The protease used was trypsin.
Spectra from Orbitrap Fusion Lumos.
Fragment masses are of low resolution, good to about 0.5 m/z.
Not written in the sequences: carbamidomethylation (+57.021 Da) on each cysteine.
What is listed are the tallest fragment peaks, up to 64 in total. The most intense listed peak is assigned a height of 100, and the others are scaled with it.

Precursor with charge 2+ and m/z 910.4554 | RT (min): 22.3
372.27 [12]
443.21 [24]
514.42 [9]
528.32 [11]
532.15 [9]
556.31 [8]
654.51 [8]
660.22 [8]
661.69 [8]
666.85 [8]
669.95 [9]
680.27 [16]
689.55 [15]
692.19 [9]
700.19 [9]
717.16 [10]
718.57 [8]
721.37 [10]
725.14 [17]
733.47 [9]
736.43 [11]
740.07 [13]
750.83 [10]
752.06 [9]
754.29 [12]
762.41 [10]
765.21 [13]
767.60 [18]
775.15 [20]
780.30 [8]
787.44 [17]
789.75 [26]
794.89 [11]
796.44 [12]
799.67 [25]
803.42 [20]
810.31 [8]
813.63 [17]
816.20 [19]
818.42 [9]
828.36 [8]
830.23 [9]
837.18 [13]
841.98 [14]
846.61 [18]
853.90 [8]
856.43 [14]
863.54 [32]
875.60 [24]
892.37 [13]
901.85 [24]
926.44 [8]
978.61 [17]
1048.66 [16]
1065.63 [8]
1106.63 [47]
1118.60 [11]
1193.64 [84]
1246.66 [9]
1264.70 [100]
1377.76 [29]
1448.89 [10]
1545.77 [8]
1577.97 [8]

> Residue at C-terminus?
Lysine, K.

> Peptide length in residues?
It has 17 residues.

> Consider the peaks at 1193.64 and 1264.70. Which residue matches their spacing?
They sit 71.06 apart, and that matches alanine (A) (residue mass 71.04).

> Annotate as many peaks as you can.
372.27 = b3, 443.21 = b4, 528.32 = a5, 556.31 = b5, 689.55 = y5 or y13^2, 725.14 = y14^2, 789.75 = y15^2, 863.54 = y7, 978.61 = y8, 1106.63 = y10, 1193.64 = y11, 1246.66 = y12-H2O, 1264.70 = y12, 1377.76 = y13, 1448.89 = y14, 1545.77 = b15, 1577.97 = y15

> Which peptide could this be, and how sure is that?
LEEALASGADSSEREKK
Assignment confidence: high
Other possibilities: none